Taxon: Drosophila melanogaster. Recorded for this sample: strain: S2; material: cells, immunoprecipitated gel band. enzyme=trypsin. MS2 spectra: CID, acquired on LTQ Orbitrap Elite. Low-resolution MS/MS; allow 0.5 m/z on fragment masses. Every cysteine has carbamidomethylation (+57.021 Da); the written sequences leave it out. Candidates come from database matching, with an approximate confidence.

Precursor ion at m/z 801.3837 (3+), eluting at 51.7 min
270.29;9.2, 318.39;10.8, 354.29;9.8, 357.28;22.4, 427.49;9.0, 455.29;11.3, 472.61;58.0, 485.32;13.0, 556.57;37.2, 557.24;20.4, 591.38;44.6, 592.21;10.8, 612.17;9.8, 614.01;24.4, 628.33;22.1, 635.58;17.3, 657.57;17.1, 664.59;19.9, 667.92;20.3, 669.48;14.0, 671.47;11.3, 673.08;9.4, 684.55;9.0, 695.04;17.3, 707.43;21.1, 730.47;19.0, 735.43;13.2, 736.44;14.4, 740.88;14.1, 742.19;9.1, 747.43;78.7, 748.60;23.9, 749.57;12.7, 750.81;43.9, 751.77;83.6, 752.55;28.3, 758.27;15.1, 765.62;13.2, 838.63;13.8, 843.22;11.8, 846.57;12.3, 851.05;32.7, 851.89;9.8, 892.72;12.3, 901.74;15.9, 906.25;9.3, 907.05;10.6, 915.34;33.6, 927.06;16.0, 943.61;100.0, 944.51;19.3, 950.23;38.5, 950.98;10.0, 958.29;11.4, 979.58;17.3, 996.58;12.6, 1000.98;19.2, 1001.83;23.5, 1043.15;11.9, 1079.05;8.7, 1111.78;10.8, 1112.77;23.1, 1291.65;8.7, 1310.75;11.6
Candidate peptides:
1) SNSTLAQNSWSDPAPVGVSWGNK, probability 0.99
Mods: none
Formula: C104H156N30O36
Theoretical neutral mass: 2401.1299 Da
Error: -0.2 ppm
Species: Drosophila melanogaster
Order taken from the database: S1-A6, N8-S9, G17-V18, G21-K23
Fragment annotation:
943.61 y9
747.43 y7
472.61 y9(2+)
591.38 y5
750.81 y14(2+)
950.23 b19(2+)
556.57 y11(2+)
915.34 y17(2+)
851.05 y16(2+)
614.01 y12(2+)
748.60 y7 13C
557.24 b6-NH3
944.51 y9 13C
730.47 b14(2+) or y7-NH3
695.04 b13(2+)
657.57 y13(2+)
485.32 b5-H2O
996.58 y10-H2O
846.57 y8
1043.15 b20(2+)
318.39 y3
592.21 y5 13C
1111.78 y11
1291.65 b12